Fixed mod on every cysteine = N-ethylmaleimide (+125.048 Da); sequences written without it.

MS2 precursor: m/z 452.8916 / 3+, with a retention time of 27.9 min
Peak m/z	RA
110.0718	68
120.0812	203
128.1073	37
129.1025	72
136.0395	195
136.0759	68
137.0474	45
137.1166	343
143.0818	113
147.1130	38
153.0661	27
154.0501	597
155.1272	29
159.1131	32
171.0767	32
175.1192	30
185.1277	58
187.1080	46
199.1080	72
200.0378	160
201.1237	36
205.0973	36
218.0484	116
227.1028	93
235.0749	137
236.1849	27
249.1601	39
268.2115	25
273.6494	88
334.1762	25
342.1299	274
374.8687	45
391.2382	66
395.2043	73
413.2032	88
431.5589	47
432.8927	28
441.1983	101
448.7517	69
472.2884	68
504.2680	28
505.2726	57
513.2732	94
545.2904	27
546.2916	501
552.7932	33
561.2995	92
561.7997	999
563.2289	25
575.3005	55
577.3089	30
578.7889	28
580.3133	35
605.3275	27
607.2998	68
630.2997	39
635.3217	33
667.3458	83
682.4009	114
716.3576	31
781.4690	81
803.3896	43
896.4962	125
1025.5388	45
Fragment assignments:
185.1277 y1
546.2916 y4
273.6494 y4++
682.4009 y5
781.4690 y6
391.2382 y6++
896.4962 y7
448.7517 y7++
1025.5388 y8
513.2732 y8++
561.7997 y9++
374.8687 y9+++
635.3217 y10++
235.0749 b2
504.2680 y8-H2O++
552.7932 y9-H2O++
171.0767 b2-CH4SO
431.5589 precursor-CH4SO+++
342.1299 int. PED
441.1983 int. PEDV
577.3089 int. PEDVK(+8)
136.0759 imm. Y
Match: SM(ox)PEDVK(+8)PYTR(+10) (secure)
PTMs: oxidation on M2, a heavy SILAC label on K7 and a heavy SILAC label on R11; Molecular formula: C45[13C]12H91N9[15N]6O20S; Monoisotopic mass: 1355.6510 Da; Matched intensity: 48%; Bond coverage: 8 of 10; Neutral mass: 1355.653 Da; Order taken from the database: P8-T10

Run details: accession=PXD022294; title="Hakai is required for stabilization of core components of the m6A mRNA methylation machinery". This sample is of Drosophila melanogaster origin. Experimental condition: strain: S2R+; material: cells; silac mix: Hakai knockdown (heavy) vs lacZ control knockdown (light), forward. Protein digestion was performed with trypsin. Precursors were fragmented using HCD; instrument: Q Exactive Plus.